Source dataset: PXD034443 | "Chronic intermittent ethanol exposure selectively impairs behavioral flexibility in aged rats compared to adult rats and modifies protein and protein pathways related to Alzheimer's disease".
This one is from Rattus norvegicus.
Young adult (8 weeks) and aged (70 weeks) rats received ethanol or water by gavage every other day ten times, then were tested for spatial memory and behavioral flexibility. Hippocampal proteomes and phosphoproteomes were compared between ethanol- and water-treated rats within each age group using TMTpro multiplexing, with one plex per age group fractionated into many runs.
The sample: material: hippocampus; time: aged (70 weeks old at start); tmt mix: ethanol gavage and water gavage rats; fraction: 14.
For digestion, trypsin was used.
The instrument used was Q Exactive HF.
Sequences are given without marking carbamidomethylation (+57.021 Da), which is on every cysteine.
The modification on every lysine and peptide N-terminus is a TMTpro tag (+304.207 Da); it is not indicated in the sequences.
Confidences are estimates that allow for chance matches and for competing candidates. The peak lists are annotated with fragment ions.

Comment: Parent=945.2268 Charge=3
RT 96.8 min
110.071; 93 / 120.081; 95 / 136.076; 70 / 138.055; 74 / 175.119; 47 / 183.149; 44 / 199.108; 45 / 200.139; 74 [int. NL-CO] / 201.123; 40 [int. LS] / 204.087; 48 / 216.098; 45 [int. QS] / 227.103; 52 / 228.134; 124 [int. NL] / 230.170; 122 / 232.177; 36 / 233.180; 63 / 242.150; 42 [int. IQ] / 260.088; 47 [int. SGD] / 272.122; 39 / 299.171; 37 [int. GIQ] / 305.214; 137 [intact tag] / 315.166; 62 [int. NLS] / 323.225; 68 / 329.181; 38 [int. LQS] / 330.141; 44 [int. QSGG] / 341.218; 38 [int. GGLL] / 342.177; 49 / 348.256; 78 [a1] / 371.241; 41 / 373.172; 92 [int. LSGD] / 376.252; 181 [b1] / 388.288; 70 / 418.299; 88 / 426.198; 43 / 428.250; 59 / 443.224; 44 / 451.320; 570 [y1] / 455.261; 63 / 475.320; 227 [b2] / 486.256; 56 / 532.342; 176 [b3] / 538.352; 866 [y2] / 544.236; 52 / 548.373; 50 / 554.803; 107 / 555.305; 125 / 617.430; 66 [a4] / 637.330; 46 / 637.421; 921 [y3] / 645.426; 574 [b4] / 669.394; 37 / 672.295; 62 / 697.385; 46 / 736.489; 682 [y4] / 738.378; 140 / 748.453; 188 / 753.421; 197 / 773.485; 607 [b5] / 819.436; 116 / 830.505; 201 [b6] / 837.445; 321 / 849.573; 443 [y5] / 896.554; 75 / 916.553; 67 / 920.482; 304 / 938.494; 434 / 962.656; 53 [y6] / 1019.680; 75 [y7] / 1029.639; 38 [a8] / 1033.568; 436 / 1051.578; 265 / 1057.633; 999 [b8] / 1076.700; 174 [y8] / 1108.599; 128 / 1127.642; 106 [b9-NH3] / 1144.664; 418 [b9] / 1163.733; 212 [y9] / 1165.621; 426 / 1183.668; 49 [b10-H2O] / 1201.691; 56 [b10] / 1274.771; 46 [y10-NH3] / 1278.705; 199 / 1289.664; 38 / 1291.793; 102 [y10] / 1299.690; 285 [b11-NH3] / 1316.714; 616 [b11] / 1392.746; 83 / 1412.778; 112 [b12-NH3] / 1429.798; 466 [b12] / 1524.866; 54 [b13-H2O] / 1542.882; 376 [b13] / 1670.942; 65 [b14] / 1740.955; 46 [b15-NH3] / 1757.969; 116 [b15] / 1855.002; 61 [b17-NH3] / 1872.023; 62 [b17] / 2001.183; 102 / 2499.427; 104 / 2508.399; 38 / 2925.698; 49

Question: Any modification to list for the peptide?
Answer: No modification to report.

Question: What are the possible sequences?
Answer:
1. AVGIQGNLSGDLLQSGGLLVVSK	near certain, 99%

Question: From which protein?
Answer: Prostamide/prostaglandin F synthase (Prxl2b, D3ZVR7), residues 131 to 153.

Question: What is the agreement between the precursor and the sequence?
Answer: The m/z calculates to 945.2263, so the error is +0.6 ppm.

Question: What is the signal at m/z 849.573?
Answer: What appears at m/z 849.573 is y5, namely the last 5 residues (LVVSK), charge 1+.